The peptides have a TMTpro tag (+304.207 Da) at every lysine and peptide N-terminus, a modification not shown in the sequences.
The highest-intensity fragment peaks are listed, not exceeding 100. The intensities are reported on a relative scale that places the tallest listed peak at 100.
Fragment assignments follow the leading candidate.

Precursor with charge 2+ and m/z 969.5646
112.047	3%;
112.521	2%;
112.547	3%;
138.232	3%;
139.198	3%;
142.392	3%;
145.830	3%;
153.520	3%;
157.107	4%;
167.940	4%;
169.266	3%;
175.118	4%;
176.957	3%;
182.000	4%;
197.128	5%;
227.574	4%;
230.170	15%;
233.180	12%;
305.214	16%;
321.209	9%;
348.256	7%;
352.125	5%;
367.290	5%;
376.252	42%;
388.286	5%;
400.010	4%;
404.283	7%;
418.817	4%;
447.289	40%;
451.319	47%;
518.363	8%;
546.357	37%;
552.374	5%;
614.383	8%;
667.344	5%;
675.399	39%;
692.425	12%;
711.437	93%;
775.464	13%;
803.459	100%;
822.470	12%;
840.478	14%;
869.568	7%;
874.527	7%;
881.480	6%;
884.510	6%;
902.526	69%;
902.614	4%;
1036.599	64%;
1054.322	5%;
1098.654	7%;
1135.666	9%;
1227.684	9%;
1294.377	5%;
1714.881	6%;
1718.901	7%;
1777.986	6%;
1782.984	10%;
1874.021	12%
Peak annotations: 451.319 y1, 614.383 y2, 711.437 y3, 840.478 y4, 1036.599 y6, 1135.666 y7, 376.252 b1, 447.289 b2, 546.357 b3, 675.399 b4, 803.459 b5, 902.526 b6, 1098.654 b8, 1227.684 b9, 822.470 y4-H2O, 884.510 b6-H2O, 348.256 a1, 518.363 a3, 775.464 a5, 874.527 a6, 197.128 VP internal, 305.214 tag ion
Possible peptides: {"AAVEQVPVEPYK": "99%"}
Modifications: only the fixed ones; Elemental formula: C77[13C]14H146N16[15N]4O25; Calculated mass: 1937.1119 Da; Precursor mass error: +1.4 ppm; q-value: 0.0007; From protein: 2-oxoisovalerate dehydrogenase subunit beta, mitochondrial (Bckdhb, Q6P3A8); Position in protein: 244-255; Taxon: Mus musculus; Residues whose order the peaks leave open: P7-V8

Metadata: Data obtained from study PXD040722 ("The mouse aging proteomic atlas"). The biological material was derived from Mus musculus. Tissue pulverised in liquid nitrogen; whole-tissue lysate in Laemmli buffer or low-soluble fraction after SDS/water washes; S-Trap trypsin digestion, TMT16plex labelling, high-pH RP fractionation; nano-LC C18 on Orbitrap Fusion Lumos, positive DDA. Sample details: strain: C57BL/6J; genotype: wild type; mixed in run: ages 6, 15, 24 and 30 months. Protein digestion was performed with trypsin. Acquisition instrument: Orbitrap Fusion Lumos.